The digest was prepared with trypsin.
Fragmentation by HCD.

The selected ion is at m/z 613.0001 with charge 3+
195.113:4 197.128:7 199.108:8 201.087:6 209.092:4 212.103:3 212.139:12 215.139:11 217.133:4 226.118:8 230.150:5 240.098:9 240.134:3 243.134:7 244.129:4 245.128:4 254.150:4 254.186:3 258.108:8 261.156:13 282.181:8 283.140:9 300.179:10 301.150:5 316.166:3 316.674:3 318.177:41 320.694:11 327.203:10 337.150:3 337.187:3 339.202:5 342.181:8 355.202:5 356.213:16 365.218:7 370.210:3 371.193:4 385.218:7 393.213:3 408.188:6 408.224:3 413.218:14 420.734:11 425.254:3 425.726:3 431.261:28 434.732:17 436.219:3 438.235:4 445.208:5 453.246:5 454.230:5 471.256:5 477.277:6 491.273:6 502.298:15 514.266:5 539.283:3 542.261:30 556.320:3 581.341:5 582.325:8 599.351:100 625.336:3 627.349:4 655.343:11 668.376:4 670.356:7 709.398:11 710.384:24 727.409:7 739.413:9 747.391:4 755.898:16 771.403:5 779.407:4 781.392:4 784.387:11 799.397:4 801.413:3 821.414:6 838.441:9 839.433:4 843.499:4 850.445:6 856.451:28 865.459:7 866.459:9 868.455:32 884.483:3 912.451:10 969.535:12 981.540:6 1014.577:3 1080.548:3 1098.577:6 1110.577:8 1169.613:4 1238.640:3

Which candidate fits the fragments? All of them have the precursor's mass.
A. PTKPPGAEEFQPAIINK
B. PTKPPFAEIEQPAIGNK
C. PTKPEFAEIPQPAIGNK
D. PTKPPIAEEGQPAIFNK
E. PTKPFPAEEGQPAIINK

Chosen: B (PTKPPFAEIEQPAIGNK). Matching the b and y ions to the spectrum gives 5 for A, 23 for B, 13 for C, 5 for D and 12 for E.

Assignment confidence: confident
Assignments: 195.113 int. PP | 199.108 b2 | 201.087 int. AE | 212.139 int. TK-H2O | 215.139 int. EI-CO | 217.133 int. PF-CO | 226.118 int. QP | 230.150 int. TK | 240.098 int. EQ-H2O | 243.134 int. EI | 244.129 y2-NH3 | 245.128 int. PF | 258.108 int. EQ | 261.156 y2 | 282.181 int. PAI | 300.179 y6++ | 301.150 y3-NH3 | 316.166 int. PFA | 318.177 y3 | 327.203 b3 | 339.202 int. PAIG | 342.181 int. PPF | 370.210 b7++ | 371.193 int. IEQ | 413.218 int. PPFA | 425.726 b8-H2O++ | 431.261 y4 | 434.732 b8++ | 445.208 int. PFAE | 453.246 int. PAIGN | 491.273 b9++ | 502.298 y5 | 542.261 int. PPFAE | 582.325 y6-NH3 | 599.351 y6 | 655.343 int. PPFAEI | 668.376 b6 | 710.384 y7-NH3 | 727.409 y7 | 739.413 b7 | 747.391 y14-NH3++ | 755.898 y14++ | 838.441 y8-H2O | 839.433 y8-NH3 | 850.445 b8-H2O | 856.451 y8 | 868.455 b8 | 969.535 y9 | 981.540 b9 | 1098.577 y10 | 1110.577 b10 | 1169.613 y11 | 1238.640 b11